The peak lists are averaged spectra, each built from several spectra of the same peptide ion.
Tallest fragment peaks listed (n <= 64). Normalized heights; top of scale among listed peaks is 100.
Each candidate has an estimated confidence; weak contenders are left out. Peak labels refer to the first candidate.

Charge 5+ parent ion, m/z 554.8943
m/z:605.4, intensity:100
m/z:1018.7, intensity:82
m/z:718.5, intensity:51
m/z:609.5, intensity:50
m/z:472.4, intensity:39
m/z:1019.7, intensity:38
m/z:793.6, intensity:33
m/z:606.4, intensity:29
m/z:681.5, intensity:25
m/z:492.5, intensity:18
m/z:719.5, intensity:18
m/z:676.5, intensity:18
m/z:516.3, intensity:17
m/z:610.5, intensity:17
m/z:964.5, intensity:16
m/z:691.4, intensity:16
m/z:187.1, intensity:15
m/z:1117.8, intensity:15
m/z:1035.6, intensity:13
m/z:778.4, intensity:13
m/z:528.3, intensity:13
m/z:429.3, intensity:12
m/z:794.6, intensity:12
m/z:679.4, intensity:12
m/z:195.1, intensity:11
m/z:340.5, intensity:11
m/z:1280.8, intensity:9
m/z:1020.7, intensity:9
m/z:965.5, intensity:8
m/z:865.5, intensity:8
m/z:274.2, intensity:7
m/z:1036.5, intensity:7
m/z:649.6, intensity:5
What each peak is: 472.4 y4 | 609.5 y5 | 793.6 y7 | 1018.7 y9 | 1117.8 y10 | 1280.8 y11 | 492.5 y13+++ | 516.3 y14+++ | 605.4 b5 | 718.5 b6 | 606.4 b5 13C | 610.5 y5 13C | 719.5 b6 13C | 794.6 y7 13C | 1019.7 y9 13C
Ranked matches:
1. GRDLYLAGESYAGHYVPQLAHAILR	90%
Mods: none
Molecular formula: C126H192N36O35
Theoretical neutral mass: 2769.4351 Da
Matched intensity: 71%
Backbone bonds with an ion: 10 of 24

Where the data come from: The sample comes from Zea mays. The peptide ions were fragmented by HCD. Expect fragment mass errors of up to 0.5 m/z.